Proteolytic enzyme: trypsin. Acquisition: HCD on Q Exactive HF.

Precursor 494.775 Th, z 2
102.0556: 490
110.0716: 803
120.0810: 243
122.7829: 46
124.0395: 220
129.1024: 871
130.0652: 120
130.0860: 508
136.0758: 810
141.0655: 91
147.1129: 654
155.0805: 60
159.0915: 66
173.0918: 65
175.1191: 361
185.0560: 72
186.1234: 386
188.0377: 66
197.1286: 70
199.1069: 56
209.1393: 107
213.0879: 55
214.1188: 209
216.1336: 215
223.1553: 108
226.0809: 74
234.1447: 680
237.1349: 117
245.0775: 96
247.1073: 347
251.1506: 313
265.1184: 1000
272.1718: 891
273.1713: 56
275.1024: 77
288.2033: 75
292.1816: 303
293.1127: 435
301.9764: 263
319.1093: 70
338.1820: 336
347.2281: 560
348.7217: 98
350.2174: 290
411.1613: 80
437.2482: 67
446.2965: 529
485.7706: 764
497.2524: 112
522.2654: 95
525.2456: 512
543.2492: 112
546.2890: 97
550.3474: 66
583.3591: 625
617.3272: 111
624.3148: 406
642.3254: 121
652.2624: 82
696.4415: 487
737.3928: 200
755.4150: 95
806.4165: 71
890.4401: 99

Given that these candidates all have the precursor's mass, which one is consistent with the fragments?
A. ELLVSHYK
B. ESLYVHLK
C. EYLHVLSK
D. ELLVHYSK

Candidate C. Number of matched b and y ions: 1 for A, 1 for B, 12 for C and 3 for D.

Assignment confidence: very high, 99%
Fragment ions: a1 at 102.06, immonium H at 110.07, y1-H2O at 129.10, y1-NH3 at 130.09, immonium Y at 136.08, y1 at 147.11, int. HV-CO at 209.14, y2-H2O at 216.13, int. LH-CO at 223.16, y2 at 234.14, int. HV at 237.13, int. LH at 251.15, a2 at 265.12, b2-H2O at 275.10, y5 2+ at 292.18, b2 at 293.11, y3 at 347.23, y6 2+ at 348.72, int. LHV at 350.22, int. HVLS at 437.25, y4 at 446.30, parent-H2O 2+ at 485.77, b4-H2O at 525.25, b4 at 543.25, y5 at 583.36, b5-H2O at 624.31, b5 at 642.33, y6 at 696.44, b6-H2O at 737.39, b6 at 755.42